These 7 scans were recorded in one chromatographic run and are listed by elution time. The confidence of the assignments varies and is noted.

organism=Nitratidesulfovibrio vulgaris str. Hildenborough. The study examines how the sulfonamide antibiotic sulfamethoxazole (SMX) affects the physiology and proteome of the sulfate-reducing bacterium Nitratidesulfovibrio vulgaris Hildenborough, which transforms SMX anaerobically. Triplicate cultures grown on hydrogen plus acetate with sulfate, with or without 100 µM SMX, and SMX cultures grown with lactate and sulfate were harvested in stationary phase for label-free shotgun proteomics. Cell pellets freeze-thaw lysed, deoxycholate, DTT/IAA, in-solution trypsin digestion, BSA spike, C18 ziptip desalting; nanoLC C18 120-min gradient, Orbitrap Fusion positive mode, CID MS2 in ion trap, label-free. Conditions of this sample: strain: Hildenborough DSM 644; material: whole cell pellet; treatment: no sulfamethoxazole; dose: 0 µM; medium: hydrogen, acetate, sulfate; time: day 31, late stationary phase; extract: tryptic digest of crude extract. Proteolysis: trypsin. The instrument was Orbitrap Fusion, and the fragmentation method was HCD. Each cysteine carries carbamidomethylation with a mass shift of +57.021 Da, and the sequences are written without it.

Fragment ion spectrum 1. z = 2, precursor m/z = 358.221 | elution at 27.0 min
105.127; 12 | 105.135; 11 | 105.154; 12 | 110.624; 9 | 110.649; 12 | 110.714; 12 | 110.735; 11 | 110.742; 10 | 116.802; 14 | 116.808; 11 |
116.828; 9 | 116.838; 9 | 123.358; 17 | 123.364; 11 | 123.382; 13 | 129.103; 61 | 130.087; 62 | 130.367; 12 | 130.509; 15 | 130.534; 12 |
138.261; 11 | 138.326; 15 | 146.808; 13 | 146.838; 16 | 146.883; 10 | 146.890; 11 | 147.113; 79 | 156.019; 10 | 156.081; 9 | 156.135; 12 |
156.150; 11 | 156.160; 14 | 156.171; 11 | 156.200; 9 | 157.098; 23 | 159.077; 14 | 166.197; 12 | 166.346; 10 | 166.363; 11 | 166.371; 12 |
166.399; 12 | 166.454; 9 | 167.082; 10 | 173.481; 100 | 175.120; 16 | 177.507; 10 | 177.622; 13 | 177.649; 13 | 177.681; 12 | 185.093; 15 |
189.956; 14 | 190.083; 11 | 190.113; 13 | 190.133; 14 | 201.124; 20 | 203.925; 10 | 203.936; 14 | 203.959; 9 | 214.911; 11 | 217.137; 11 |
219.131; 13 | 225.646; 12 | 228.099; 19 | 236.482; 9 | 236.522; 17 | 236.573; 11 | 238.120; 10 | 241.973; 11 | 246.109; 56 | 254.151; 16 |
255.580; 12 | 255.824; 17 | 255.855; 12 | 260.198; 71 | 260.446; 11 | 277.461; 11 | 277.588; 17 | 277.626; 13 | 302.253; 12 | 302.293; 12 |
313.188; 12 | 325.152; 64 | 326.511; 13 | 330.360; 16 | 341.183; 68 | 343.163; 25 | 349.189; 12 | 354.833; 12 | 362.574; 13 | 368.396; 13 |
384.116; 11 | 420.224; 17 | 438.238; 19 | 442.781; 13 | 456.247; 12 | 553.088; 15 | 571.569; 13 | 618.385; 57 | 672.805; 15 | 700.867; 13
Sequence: PSASLIK
ID confidence: 0.75
Explained peaks:
mz,ion
147.113,y1
260.198,y2
618.385,y6
185.093,b2
343.163,b4
456.247,b5
129.103,y1-H2O
130.087,y1-NH3
167.082,b2-H2O
238.120,b3-H2O
325.152,b4-H2O
438.238,b5-H2O
157.098,a2
228.099,int. SAS-H2O
246.109,int. SAS

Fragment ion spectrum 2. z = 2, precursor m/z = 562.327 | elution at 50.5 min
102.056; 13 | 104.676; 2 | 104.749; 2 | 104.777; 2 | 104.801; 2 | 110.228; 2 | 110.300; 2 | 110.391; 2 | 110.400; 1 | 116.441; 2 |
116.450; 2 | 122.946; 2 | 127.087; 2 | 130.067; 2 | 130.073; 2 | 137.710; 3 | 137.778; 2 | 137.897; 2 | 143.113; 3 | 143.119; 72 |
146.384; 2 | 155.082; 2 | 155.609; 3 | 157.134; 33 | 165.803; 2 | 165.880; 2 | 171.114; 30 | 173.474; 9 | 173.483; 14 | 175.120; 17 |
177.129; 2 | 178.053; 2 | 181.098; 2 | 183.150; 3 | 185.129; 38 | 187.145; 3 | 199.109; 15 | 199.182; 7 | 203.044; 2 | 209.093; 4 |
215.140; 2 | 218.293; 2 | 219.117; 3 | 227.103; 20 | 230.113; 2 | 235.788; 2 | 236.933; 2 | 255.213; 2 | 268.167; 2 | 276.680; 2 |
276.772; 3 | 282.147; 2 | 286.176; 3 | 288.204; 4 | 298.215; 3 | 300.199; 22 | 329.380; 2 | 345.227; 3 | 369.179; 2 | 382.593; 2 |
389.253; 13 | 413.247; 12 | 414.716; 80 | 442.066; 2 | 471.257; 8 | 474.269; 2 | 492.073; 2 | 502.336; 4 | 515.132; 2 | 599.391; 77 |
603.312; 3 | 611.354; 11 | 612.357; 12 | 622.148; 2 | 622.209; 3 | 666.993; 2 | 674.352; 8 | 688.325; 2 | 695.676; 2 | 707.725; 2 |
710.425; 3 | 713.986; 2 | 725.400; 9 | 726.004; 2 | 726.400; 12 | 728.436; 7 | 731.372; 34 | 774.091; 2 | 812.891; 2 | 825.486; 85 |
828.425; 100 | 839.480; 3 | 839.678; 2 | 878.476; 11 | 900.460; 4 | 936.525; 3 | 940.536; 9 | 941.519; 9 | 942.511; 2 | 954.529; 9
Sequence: ALTINPELPR
ID confidence: 0.25
Explained peaks:
mz,ion
175.120,y1
611.354,y5
725.400,y6
185.129,b2
286.176,b3
268.167,b3-H2O
157.134,a2
102.056,imm. E
Another precursor seems to contribute: GIEPEPLTLR (2+), giving b2 171.114, y2 288.204, y3 389.253, y4 502.336, y5 599.391, y6 728.436, y7 825.486, y8 954.529

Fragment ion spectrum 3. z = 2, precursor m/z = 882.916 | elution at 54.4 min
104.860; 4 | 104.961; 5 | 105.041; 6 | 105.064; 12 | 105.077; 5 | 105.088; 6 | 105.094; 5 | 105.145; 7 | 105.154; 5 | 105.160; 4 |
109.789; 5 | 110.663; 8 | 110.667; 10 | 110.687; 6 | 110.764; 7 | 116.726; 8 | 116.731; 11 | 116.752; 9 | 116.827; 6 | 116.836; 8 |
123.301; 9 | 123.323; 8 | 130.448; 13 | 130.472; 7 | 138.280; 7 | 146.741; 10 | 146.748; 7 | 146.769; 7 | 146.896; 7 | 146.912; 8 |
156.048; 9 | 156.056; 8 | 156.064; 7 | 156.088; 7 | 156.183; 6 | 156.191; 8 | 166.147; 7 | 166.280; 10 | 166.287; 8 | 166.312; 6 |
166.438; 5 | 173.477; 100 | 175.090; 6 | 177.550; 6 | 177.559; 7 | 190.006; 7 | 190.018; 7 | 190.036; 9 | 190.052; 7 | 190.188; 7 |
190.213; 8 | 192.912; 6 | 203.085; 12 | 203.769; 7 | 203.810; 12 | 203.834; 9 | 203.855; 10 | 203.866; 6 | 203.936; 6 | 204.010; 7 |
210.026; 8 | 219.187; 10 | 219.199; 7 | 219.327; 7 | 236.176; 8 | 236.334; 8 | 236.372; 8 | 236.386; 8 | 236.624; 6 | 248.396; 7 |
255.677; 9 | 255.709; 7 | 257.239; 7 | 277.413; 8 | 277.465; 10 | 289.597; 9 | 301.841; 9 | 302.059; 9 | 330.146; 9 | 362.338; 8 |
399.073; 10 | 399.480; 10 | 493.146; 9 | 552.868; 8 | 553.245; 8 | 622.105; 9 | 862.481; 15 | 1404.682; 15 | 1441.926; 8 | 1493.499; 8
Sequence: AMASPDNSEAEFAVAVR
ID confidence: 0.60
Explained peaks:
mz,ion
862.481,y8
1404.682,y13
203.085,b2
175.090,a2

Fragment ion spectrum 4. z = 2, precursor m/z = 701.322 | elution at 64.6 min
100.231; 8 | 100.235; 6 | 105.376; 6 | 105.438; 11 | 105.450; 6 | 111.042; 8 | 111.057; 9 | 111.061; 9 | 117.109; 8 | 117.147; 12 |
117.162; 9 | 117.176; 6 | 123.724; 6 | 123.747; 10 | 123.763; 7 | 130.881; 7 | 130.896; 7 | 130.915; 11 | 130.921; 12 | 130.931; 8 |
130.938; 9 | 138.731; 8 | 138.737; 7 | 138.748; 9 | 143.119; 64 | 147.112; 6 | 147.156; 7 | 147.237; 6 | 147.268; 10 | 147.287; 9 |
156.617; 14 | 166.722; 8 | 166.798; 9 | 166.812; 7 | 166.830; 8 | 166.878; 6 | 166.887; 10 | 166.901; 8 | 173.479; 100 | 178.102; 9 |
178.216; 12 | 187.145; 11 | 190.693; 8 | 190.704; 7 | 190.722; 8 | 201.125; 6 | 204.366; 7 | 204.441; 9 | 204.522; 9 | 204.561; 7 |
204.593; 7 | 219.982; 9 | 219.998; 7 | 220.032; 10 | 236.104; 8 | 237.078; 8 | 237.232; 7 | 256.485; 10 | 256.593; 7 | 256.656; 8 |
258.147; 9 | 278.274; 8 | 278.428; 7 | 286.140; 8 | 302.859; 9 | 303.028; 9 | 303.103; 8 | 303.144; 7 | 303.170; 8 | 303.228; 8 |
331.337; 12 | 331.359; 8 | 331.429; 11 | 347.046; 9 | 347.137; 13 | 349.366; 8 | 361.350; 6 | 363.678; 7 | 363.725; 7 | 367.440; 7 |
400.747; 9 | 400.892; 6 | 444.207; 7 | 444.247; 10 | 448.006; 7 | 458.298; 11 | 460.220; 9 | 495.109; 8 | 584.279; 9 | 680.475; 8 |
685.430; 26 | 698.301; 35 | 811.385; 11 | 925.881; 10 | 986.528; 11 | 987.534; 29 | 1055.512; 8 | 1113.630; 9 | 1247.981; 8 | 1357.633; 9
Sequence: no confident match

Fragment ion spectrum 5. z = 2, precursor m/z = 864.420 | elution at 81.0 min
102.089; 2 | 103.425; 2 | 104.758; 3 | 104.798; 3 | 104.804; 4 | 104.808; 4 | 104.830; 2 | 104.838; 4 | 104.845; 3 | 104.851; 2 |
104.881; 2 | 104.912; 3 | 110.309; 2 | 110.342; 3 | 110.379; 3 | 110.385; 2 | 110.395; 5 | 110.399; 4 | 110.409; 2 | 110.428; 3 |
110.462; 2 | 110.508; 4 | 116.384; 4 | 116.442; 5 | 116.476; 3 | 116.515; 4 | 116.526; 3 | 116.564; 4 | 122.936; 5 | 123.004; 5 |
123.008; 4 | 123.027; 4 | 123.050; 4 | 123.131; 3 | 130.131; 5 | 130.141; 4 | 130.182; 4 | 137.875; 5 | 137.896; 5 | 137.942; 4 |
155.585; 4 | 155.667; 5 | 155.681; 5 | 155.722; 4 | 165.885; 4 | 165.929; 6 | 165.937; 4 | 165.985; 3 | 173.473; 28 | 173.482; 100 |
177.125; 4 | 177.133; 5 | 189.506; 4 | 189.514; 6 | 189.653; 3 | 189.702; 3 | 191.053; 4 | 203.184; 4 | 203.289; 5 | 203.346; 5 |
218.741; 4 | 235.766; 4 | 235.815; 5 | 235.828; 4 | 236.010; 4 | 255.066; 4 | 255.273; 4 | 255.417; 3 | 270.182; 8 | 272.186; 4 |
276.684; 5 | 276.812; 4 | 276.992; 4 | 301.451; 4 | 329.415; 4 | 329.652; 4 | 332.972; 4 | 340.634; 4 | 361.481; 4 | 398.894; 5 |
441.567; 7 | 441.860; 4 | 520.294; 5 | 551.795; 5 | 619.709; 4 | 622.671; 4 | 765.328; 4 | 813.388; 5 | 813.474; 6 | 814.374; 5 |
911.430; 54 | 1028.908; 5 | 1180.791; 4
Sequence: VGLMTDSIPGGFYNEK
ID confidence: 0.45
Explained peaks:
mz,ion
814.374,y7
911.430,y8
270.182,b3

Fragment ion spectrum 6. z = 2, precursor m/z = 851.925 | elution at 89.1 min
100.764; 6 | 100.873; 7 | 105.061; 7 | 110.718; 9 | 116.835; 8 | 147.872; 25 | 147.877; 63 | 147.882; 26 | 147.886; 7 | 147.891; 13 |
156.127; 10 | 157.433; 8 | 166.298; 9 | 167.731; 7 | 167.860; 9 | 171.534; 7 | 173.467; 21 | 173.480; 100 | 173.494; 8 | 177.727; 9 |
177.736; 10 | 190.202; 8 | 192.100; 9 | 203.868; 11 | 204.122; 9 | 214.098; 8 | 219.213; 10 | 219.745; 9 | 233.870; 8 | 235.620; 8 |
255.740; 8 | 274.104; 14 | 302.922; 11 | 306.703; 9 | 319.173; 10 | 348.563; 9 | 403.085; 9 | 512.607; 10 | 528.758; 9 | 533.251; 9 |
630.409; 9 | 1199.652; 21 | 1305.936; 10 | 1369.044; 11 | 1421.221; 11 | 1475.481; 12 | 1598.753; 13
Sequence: SEGMVDAANQLEAIVR
ID confidence: 0.55
Explained peaks:
mz,ion
1199.652,y11
274.104,b3
1598.753,y15-NH3

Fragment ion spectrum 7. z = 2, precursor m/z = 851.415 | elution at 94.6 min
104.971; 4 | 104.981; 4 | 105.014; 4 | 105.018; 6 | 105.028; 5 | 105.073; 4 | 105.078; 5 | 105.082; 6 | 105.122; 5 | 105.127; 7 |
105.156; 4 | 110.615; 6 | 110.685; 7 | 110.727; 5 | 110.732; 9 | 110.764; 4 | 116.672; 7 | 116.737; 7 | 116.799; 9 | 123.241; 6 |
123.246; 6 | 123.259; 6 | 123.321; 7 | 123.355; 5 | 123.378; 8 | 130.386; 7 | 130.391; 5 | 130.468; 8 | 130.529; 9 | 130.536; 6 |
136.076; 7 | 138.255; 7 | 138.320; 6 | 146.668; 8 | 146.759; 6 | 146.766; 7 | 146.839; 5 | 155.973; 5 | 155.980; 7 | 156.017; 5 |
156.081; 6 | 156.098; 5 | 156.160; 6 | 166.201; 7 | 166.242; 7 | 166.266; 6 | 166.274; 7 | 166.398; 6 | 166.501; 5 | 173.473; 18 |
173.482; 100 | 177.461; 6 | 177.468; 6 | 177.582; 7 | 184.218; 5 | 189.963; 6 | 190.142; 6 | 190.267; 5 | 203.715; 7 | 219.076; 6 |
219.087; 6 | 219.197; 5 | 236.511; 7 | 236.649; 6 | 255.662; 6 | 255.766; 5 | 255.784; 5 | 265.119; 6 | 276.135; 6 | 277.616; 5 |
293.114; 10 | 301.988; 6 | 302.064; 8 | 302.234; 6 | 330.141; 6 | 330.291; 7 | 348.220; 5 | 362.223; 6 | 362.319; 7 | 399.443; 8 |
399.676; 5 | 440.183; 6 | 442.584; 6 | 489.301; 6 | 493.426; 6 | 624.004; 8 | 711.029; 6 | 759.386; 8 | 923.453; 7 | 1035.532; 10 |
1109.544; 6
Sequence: no confident match